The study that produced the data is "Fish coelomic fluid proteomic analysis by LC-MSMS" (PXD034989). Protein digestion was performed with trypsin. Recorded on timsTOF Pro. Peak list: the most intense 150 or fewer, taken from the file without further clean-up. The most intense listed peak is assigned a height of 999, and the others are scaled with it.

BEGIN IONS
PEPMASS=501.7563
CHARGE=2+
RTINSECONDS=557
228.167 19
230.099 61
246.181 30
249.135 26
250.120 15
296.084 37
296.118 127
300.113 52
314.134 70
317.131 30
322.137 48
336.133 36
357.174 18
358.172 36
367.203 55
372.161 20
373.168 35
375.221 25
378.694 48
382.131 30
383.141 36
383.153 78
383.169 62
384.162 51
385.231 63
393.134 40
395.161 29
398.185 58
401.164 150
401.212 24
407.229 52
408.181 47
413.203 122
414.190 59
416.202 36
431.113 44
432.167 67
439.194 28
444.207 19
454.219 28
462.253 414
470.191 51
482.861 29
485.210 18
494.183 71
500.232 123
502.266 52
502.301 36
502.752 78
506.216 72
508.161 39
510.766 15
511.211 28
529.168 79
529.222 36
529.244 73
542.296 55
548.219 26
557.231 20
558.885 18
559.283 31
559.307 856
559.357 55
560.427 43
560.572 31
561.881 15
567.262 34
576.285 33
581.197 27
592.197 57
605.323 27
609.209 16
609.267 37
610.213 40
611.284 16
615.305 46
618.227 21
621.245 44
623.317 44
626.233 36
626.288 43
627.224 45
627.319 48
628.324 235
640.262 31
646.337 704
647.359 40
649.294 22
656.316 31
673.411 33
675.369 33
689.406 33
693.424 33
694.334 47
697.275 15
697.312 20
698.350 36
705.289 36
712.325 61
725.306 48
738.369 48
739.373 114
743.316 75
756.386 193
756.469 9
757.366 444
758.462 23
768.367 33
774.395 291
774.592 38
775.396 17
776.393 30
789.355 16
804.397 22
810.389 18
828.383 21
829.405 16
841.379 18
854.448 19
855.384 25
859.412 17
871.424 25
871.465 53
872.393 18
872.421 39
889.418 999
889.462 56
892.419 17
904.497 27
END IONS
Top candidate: LDQSPSEVK
Posterior probability: 0.99
Close rivals: none close
Chemical formula: C42H71N11O17
Precursor error: -4.9 ppm
Matched intensity: 51%
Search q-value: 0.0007
Interpreted peaks: y2 at 246.181; int PSE at 314.134; b3 at 357.174; y3 at 375.221; y7-H2O++ at 378.694; int SPSE at 401.164; int PSEV at 413.203; b4 at 444.207; y4 at 462.253; y5 at 559.307; y6-H2O at 628.324; y6 at 646.337; y7-H2O at 756.386; y7-NH3 at 757.366; y7 at 774.395; y7 13C at 775.396; y8-NH3 at 872.393; y8 at 889.418